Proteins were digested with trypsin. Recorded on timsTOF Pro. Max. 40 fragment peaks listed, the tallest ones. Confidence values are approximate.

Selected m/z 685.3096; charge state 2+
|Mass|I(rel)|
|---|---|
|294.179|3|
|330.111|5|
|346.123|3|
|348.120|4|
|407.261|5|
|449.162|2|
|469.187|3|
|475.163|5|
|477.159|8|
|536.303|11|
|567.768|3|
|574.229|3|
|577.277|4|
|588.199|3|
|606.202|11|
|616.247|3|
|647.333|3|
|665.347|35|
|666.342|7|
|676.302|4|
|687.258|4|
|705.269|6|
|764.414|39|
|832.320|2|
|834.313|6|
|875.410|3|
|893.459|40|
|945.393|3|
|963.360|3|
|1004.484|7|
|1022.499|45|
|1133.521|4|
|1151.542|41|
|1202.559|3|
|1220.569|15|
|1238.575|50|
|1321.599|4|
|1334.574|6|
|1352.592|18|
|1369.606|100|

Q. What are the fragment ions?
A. precursor 1369.606 | y10 1238.575 | y8 1022.499 | y9 1151.542 | y7 893.459 | y6 764.414 | y5 665.347 | y10-H2O 1220.569 | b5 606.202 | y4 536.303 | b4 477.159 | y8-H2O 1004.484 | b6 705.269 | b7 834.313 | b3-H2O 330.111 | y3 407.261 | int(SEEE) 475.163 | b3 348.120 | precursor-H2O^2 676.302 | b6-H2O 687.258 | y9-H2O 1133.521 | y2 294.179 | int(SEE) 346.123 | y5-H2O 647.333 | b5-H2O 588.199 | b8 963.360 | y9-NH3^2 567.768

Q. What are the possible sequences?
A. MSEEEVEELFK [very strong]